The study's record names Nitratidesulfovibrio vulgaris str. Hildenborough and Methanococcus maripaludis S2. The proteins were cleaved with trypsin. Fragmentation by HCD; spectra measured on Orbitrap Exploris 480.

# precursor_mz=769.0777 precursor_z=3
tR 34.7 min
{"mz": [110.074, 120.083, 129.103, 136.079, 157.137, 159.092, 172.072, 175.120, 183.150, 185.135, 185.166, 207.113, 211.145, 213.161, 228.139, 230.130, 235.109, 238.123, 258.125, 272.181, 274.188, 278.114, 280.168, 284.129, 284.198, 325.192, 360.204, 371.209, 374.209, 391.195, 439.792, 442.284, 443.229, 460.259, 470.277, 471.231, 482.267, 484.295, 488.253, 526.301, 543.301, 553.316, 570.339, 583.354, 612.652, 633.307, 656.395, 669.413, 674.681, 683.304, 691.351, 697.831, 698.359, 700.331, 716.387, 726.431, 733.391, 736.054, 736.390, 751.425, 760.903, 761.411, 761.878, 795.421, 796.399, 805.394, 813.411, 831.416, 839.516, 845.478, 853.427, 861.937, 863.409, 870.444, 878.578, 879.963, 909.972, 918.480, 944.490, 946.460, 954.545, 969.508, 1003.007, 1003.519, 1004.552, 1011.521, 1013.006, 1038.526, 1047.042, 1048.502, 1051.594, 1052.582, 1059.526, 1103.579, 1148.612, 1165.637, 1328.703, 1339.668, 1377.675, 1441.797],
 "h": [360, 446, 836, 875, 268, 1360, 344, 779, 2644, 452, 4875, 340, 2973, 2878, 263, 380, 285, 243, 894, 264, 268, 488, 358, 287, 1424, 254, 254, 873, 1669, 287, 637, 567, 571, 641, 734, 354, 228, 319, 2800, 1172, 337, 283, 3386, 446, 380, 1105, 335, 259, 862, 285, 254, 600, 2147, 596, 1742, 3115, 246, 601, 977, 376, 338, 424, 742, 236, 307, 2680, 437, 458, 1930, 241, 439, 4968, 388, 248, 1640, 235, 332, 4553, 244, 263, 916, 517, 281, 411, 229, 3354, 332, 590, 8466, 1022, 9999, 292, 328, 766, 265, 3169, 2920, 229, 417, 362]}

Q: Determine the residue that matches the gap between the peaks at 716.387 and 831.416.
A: The gap equals 115.029 and corresponds to aspartate (D), which has a residue mass of 115.027.

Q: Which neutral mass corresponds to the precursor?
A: The calculation (m/z − 1.00728) × 3 returns 2304.211 Da.

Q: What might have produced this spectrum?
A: VIAWLLSKEYRDDWIQNR (99%)

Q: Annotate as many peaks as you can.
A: 136.079 (imm. Y); 159.092 (imm. W); 175.120 (y1); 185.166 (a2); 213.161 (b2); 230.130 (AW-CO internal); 258.125 (AW internal); 284.198 (b3); 371.209 (IAW internal); 442.284 (a4); 470.277 (b4); 484.295 (IAWL internal); 633.307 (y9 2+); 674.681 (y15 3+); 697.831 (y10 2+); 698.359 (y16 3+); 716.387 (y5); 736.054 (y17 3+); 736.390 (y17 3+ 13C); 761.878 (y11 2+); 795.421 (b13 2+); 805.394 (y12 2+); 813.411 (y6-H2O); 831.416 (y6); 853.427 (y13-NH3 2+); 861.937 (y13 2+); 909.972 (y14-NH3 2+); 918.480 (y14 2+); 1003.007 (y15-NH3 2+); 1011.521 (y15 2+); 1038.526 (y16-NH3 2+); 1047.042 (y16 2+); 1103.579 (y17 2+)